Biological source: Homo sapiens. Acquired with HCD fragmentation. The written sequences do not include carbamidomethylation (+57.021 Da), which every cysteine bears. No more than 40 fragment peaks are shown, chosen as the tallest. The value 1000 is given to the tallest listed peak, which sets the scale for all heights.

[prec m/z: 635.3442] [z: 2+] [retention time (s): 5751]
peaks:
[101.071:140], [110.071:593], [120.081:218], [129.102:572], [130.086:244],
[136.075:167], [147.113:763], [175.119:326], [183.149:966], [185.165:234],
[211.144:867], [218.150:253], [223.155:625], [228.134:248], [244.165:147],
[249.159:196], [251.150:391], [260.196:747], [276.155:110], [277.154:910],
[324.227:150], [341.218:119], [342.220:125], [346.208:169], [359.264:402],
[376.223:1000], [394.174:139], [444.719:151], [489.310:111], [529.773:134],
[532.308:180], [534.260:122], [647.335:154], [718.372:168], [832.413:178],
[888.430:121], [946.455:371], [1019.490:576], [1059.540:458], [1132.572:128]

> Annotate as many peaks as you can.
- imm(Q), 101.07
- y1-H2O, 129.10
- y1-NH3, 130.09
- y1, 147.11
- a2, 183.15
- b2, 211.14
- y2, 218.15
- b3, 324.23
- int LLN, 341.22
- y3, 346.21
- y5, 532.31
- y6, 647.34
- y7, 718.37
- y8, 832.41
- y9, 946.46
- y10, 1059.54

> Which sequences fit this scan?
1) PLLNNADSVQAK - 0.99

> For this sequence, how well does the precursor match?
The m/z calculates to 635.3435, so the error is +1.1 ppm.

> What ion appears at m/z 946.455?
At m/z 946.455 the ion is y9, which denotes the last 9 residues (NNADSVQAK), charge 1+.